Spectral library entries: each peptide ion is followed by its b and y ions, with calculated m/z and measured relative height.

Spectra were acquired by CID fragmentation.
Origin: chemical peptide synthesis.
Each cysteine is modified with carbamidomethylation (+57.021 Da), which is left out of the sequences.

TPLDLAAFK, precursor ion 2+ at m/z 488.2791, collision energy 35
874.50;0.06 y8+
829.45;0.02 b8+
777.45;0.42 y7+
682.38;0.02 b7+
664.37;0.34 y6+
611.34;0.02 b6+
549.34;0.14 y5+
540.30;0.02 b5+
437.76;1.00 y8++
436.26;0.07 y4+
427.22;0.06 b4+
389.23;0.06 y7++
365.22;0.05 y3+
312.19;0.07 b3+
294.18;0.06 y2+
199.11;0.08 b2+

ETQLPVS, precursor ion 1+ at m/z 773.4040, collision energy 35
668.36;0.50 b6+
569.29;0.05 b5+
543.31;0.05 y5+
472.24;1.00 b4+
415.26;0.11 y4+
359.16;0.26 b3+
302.17;0.45 y3+

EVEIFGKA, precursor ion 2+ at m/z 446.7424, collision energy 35
803.43;0.03 b7+
675.33;0.02 b6+
664.37;0.11 y6+
618.31;0.02 b5+
535.32;0.18 y5+
471.24;0.02 b4+
422.24;1.00 y4+
402.22;0.36 b7++
382.22;0.04 y7++
358.16;0.12 b3+
332.69;0.11 y6++
275.17;0.69 y3+
268.17;0.02 y5++
229.12;0.07 b2+
218.15;0.02 y2+

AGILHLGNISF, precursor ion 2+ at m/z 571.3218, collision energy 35
976.56;0.28 b10+
900.49;0.08 y8+
889.53;1.00 b9+
787.41;0.08 y7+
776.44;0.16 b8+
662.40;0.03 b7+
650.35;0.06 y6+
605.38;0.08 b6+
537.27;0.03 y5+
535.80;0.03 y10++
507.29;0.06 y9++
492.29;0.09 b5+
488.78;0.67 b10++
480.25;0.40 y4+
445.27;0.13 b9++
388.72;0.02 b8++
366.20;0.04 y3+
355.23;0.02 b4+
253.12;0.46 y2+
242.15;0.02 b3+
166.09;0.07 y1+

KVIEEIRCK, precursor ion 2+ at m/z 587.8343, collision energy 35
1046.57;0.23 y8+
1028.56;0.03 b8+
947.50;0.54 y7+
868.53;0.07 b7+
834.41;0.33 y6+
712.42;0.04 b6+
705.37;0.23 y5+
599.34;0.03 b5+
576.33;0.19 y4+
523.79;1.00 y8++
514.78;0.05 b8++
474.25;0.35 y7++
470.30;0.04 b4+
463.24;0.10 y3+
434.77;0.02 b7++
417.71;0.03 y6++
353.19;0.01 y5++
341.25;0.05 b3+
307.14;0.04 y2+
228.17;0.04 b2+

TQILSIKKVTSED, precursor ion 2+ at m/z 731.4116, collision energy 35
1232.71;0.44 y11+
1199.74;0.06 b11+
1119.63;0.78 y10+
1112.70;0.25 b10+
1011.66;0.45 b9+
1006.54;1.00 y9+
919.51;0.39 y8+
912.59;0.22 b8+
806.43;0.64 y7+
784.49;0.02 b7+
680.89;0.16 y12++
678.33;0.53 y6+
664.89;0.45 b12++
656.40;0.29 b6+
616.86;0.86 y11++
600.37;0.18 b11++
560.32;0.20 y10++
556.86;0.09 b10++
550.24;0.11 y5+
543.31;0.11 b5+
506.33;0.05 b9++
503.77;0.05 y9++
460.26;0.02 y8++
456.80;0.05 b8++
456.28;0.15 b4+
451.17;0.12 y4+
403.72;0.02 y7++
350.12;0.06 y3+
343.20;0.53 b3+
263.09;0.03 y2+
230.11;0.42 b2+

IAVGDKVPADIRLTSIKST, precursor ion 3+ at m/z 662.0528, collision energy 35
1301.74;0.02 y12+
1018.63;0.02 y9+
966.53;0.85 b10+
936.03;0.03 y18++
933.05;0.02 b18++
900.51;0.12 y17++
889.53;0.79 b17++
851.50;0.20 b9+
825.48;0.60 b16++
822.47;0.06 y15++
780.46;0.01 b8+
768.94;0.09 b15++
764.96;0.10 y14++
749.44;0.02 y7+
725.42;0.06 b14++
700.91;0.11 y13++
683.41;0.21 b7+
674.90;0.02 b13++
651.37;0.05 y12++
636.36;0.02 y6+
618.36;0.06 b12++
602.85;0.04 y11++
584.34;0.05 b6+
567.33;0.05 y10++
535.31;0.01 y5+
509.82;1.00 y9++
483.77;0.03 b10++
456.25;0.04 b5+
426.25;0.02 b9++
335.19;0.04 y3+
284.20;0.02 b3+
207.10;0.03 y2+

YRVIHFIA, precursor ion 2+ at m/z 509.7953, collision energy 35
816.45;0.13 b6+
669.38;0.24 b5+
532.32;0.06 b4+
487.27;0.06 y4+
465.27;0.88 b7++
408.73;1.00 b6++
350.21;0.02 y3+
335.20;0.20 b5++
203.14;0.04 y2+

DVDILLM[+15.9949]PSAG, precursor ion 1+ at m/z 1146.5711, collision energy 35
1071.54;0.28 b10+
1000.50;0.03 b9+
932.48;0.01 y9+
913.47;0.02 b8+
817.45;0.06 y8+
816.42;1.00 b7+
704.36;0.04 y7+
669.38;0.08 b6+
591.28;0.03 y6+
556.30;0.03 b5+
478.20;0.06 y5+

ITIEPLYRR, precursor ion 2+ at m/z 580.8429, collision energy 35
986.57;0.15 b8+
946.55;0.04 y7+
833.46;0.06 y6+
704.42;0.39 y5+
607.37;0.03 y4+
554.32;0.02 b5+
524.30;0.21 y8++
494.28;0.05 y3+
473.78;0.17 y7++
457.27;0.06 b4+
417.24;0.08 y6++
352.71;1.00 y5++
331.22;0.02 y2+
328.22;0.02 b3+
215.14;0.10 b2+
175.12;0.09 y1+

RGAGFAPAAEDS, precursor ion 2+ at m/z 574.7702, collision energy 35
1043.49;0.02 b11+
928.46;0.49 b10+
807.35;0.02 y8+
799.42;0.43 b9+
728.38;0.28 b8+
660.28;0.15 y7+
657.35;0.02 b7+
589.25;0.66 y6+
560.29;1.00 b6+
522.25;0.87 b11++
492.19;0.03 y5+
489.26;0.24 b5+
464.74;0.32 b10++
421.16;0.07 y4+
400.21;0.14 b9++
364.70;0.03 b8++
350.12;0.07 y3+
342.19;0.01 b4+
329.18;0.02 b7++
285.17;0.01 b3+
221.08;0.11 y2+

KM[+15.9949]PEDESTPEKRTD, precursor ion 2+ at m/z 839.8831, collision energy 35
1403.63;1.00 y12+
1288.57;0.17 b11+
1177.53;0.02 y10+
1160.48;0.14 b10+
1062.51;0.71 y9+
934.38;0.17 b8+
933.46;0.23 y8+
775.84;0.77 y13++
773.36;0.29 b13++
746.30;0.18 b6+
745.38;0.38 y6+
722.84;0.06 b12++
702.32;0.52 y12++
653.79;0.03 y11++
644.79;0.03 b11++
617.26;0.54 b5+
531.76;0.09 y9++
519.29;0.49 y4+
502.23;0.15 b4+
391.19;0.06 y3+
276.14;0.14 b2+